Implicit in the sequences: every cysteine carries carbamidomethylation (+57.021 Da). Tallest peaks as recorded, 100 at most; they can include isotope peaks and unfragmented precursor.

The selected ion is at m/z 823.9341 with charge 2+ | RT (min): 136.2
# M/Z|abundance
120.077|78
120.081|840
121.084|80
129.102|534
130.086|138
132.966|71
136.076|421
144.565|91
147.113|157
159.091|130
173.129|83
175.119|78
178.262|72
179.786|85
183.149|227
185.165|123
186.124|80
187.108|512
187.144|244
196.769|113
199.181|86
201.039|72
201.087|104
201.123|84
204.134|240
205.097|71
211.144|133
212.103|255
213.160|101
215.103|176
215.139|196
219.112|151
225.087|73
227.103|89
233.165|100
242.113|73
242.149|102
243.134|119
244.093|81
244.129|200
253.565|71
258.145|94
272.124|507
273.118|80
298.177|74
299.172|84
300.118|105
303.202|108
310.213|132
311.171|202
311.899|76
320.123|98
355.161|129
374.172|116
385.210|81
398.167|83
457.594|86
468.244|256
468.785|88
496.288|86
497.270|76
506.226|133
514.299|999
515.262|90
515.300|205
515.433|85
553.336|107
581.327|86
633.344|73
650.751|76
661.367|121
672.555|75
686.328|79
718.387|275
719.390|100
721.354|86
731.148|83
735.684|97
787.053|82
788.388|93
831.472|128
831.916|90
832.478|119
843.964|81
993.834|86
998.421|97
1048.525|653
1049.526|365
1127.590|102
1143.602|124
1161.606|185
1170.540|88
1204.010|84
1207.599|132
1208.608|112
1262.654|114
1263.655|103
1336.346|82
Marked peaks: y1 +K at 147.113 | y2 +G at 204.134 | y3 +V at 303.202 | y5 +PN at 514.299 | y6 +F at 661.367 | y7 +G at 718.387 | y8 +I at 831.472 | y10 +GC at 1048.525 | y11 +L at 1161.606 | y12 +T at 1262.654 | b3 +DGV at 272.124 | b4 +L at 385.210 | y1-H2O at 129.102 | y1-NH3 at 130.086 | y2-H2O at 186.124 | y2-NH3 at 187.108 | y5-NH3 at 497.270 | b5-H2O at 468.244 | b6-H2O at 581.327 | a3 at 244.129 | int(VL-CO) at 185.165 | int(LT-CO) at 187.144 | int(GF) at 205.097 | int(PN) at 212.103 | int(VL) at 213.160 | int(LT) at 215.139 | int(PNV) at 311.171 | Imm-F at 120.081 | Imm-F isotope at 121.084 | y5 isotope at 515.300 | y7 isotope at 719.390 | y8 isotope at 832.478 | y10 isotope at 1049.526 | y12 isotope at 1263.655
Putative IDs: {"DGVLTLGCIGFPNVGK": "98%"}
Mods: only the fixed ones
Monoisotopic mass: 1645.8498 Da
Precursor mass error: +2.3 ppm
Intensity explained: 56%
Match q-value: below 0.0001

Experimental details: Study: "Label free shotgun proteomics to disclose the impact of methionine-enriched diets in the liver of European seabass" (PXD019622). Sample source (organism): Dicentrarchus labrax. Experimental condition: material: liver; time: 85 days of feeding. Digestion enzyme: trypsin. The instrument used was Q Exactive.